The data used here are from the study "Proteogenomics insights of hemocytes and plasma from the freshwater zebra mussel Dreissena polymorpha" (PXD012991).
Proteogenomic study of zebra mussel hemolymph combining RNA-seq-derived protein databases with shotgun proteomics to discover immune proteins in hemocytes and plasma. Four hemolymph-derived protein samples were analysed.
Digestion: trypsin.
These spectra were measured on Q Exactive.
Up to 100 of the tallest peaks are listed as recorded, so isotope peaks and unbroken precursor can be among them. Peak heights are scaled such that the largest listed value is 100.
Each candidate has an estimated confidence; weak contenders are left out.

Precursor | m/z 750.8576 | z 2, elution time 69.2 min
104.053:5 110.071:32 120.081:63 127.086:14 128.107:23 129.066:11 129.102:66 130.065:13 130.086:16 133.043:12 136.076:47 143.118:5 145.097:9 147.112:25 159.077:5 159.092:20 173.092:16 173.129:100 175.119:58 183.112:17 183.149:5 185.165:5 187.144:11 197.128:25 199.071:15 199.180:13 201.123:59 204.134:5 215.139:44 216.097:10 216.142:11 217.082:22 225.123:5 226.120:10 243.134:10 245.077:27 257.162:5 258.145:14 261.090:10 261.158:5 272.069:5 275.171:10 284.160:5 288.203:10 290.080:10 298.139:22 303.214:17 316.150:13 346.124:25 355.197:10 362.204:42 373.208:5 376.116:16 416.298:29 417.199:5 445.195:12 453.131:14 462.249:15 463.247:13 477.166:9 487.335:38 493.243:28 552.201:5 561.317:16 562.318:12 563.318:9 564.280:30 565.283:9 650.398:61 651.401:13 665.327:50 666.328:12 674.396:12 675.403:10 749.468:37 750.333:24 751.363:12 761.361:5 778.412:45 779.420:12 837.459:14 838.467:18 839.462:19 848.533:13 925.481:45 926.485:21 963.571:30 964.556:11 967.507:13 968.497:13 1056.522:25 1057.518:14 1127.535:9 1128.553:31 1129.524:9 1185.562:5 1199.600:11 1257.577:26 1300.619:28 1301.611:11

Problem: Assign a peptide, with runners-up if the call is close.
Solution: VTDEMFLTAMSQK, probability 99%

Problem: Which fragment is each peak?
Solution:
- 104.053: imm(M)
- 120.081: imm(F)
- 129.102: y1-H2O
- 130.086: y1-NH3
- 147.112: y1
- 173.129: a2
- 183.112: b2-H2O
- 201.123: b2
- 257.162: y2-H2O
- 258.145: y2-NH3
- 275.171: y2
- 298.139: b3-H2O
- 316.150: b3
- 346.124: internal TDE
- 362.204: y3
- 376.116: internal DEM
- 417.199: a4
- 445.195: b4
- 477.166: internal TDEM
- 493.243: y4
- 564.280: y5
- 565.283: y5 13C
- 665.327: y6
- 666.328: y6 13C
- 778.412: y7
- 779.420: y7 13C
- 925.481: y8
- 926.485: y8 13C
- 1056.522: y9
- 1057.518: y9 13C
- 1185.562: y10

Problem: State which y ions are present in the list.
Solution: y1, y2, y3, y4, y5, y6, y7, y8, y9 and y10.